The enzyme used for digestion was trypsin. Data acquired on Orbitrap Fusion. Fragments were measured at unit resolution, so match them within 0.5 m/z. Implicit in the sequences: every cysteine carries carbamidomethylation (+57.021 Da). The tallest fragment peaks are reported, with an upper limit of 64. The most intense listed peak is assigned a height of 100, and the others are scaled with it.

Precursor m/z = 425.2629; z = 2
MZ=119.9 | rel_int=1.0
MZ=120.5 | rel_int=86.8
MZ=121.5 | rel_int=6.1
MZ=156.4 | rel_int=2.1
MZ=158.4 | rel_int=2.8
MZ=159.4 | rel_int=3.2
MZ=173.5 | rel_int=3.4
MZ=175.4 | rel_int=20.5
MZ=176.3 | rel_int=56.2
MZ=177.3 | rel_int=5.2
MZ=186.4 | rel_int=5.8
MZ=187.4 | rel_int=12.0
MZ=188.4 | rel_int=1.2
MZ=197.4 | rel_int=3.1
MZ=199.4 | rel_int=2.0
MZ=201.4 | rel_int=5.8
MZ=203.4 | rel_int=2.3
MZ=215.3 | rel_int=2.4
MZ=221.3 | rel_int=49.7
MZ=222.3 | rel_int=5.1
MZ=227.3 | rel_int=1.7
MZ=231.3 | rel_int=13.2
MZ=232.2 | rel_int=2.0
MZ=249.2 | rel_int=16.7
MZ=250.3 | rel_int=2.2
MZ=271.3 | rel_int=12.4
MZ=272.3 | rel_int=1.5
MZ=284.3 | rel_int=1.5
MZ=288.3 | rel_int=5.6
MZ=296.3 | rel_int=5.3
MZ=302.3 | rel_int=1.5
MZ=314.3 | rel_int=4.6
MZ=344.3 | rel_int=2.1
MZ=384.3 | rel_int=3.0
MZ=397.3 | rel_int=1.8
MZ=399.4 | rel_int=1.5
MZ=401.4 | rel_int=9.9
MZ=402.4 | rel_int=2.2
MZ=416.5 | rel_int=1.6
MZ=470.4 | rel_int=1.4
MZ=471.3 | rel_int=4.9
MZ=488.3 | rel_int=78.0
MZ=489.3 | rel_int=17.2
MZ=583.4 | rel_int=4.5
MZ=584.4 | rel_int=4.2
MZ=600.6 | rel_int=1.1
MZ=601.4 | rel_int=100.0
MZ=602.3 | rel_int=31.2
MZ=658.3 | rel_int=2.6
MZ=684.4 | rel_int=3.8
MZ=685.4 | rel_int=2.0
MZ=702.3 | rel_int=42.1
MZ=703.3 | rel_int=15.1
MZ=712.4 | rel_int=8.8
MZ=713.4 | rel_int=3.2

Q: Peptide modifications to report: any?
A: None to report.

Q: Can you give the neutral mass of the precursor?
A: Neutral mass = 2 × (m/z − 1.00728) = 848.511 Da.

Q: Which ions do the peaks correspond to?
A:
- y1, 175.4
- y2, 288.3
- y3, 401.4
- y4, 488.3
- y5, 601.4
- y6, 702.3
- b2, 249.2
- y2-NH3, 271.3
- y3-NH3, 384.3
- y4-NH3, 471.3
- y5-H2O, 583.4
- b2-H2O, 231.3
- b3-H2O, 344.3
- a2, 221.3
- y3 isotope, 402.4
- y4 isotope, 489.3
- y5 isotope, 602.3
- y6 isotope, 703.3

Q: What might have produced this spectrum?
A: FTISLIR - confident

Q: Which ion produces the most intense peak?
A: m/z: 601.4 | Ion: y5 | Description: the last 5 residues (ISLIR), charge 1+

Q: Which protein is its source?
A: Integrator complex subunit 3 (IntS3, Q7PLS8, Drosophila melanogaster), residues 212 to 218.

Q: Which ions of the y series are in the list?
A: y1, y2, y3, y4, y5 and y6.

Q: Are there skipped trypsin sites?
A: No, none.